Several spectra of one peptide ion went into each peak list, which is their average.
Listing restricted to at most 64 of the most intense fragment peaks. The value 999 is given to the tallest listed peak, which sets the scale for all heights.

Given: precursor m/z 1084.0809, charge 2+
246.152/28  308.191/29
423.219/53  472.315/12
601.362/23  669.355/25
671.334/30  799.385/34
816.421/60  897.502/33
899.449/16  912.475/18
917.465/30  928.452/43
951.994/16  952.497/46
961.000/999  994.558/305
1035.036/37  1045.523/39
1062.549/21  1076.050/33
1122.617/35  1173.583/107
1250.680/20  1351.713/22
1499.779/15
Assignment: VFPPLDFTQQPPAQELIAR (prob. 99%)
Modified residues: none; Theoretical neutral mass: 2166.1473 Da; Share of listed intensity explained: 91%; Cleavages seen: 11 of 18; Order taken from the database: V1-F2, P4-D6, P12-Q14, A18-R19
Assignments: 246.152 y_2+; 472.315 y_4+; 601.362 y_5+; 897.502 y_8+; 994.558 y_9+; 1122.617 y_10+; 1250.680 y_11+; 1351.713 y_12+; 912.475 y_16++; 961.000 y_17++; 669.355 b_6+; 816.421 b_7+; 917.465 b_8+; 1045.523 b_9+; 1173.583 b_10+; 951.994 y_17-H2O++; 952.497 y_17-NH3++; 899.449 b_8-H2O+; 308.191 PPL internal; 423.219 PPLD internal; 671.334 PPLDFT internal

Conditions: The sample was obtained from Zea mays. Fragmented using CID.